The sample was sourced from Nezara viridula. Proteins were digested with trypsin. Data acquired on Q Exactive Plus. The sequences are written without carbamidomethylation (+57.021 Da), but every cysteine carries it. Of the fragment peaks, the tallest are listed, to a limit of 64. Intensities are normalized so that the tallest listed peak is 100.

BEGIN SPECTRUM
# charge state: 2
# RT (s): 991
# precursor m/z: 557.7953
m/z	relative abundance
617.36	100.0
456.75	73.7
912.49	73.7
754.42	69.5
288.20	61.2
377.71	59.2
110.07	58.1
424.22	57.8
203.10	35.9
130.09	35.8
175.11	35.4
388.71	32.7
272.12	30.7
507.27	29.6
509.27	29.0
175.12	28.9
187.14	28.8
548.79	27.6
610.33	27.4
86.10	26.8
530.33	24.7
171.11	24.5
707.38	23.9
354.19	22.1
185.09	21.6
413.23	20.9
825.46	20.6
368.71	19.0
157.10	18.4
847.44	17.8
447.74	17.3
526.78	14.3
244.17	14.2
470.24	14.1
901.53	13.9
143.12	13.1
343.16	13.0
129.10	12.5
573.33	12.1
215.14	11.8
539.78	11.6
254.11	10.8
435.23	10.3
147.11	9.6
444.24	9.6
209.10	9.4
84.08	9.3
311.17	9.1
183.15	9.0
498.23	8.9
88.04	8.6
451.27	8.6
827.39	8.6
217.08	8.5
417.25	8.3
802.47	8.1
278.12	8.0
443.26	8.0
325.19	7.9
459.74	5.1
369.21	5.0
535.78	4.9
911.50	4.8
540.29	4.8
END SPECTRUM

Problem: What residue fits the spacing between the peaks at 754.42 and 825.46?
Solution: The residue mass of alanine (A) is 71.04, which matches the gap of 71.04.

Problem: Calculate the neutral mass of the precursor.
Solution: By the relation M = (m/z − 1.00728) × 2, M is 1113.576 Da.

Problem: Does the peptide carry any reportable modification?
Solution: No, there is none to report.

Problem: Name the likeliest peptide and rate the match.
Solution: TTSAHSLELR
P(correct): 0.99
Alternative assignments: none

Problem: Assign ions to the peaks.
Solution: 617.36 [y(5)]; 456.75 [y(8)^2+]; 912.49 [y(8)]; 754.42 [y(6)]; 288.20 [y(2)]; 377.71 [y(6)^2+]; 110.07 [imm(H)]; 203.10 [b(2)]; 175.11 [a(2)]; 272.12 [b(3)-H2O]; 507.27 [y(9)^2+]; 175.12 [y(1)]; 548.79 [precursor-H2O^2+]; 86.10 [imm(L/I)]; 530.33 [y(4)]; 185.09 [b(2)-H2O]; 413.23 [y(7)^2+]; 825.46 [y(7)]; 368.71 [y(6)-H2O^2+]; 447.74 [y(8)-H2O^2+]; 470.24 [a(5)]; 343.16 [b(4)-H2O]; 209.10 [int. AH]; 498.23 [b(5)]; 827.39 [b(8)]; 417.25 [y(3)]

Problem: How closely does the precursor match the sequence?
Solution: Calculation gives m/z 557.7962, hence an error of -1.6 ppm.

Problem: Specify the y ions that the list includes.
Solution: y1, y2, y3, y4, y5, y6, y7, y8 and y9.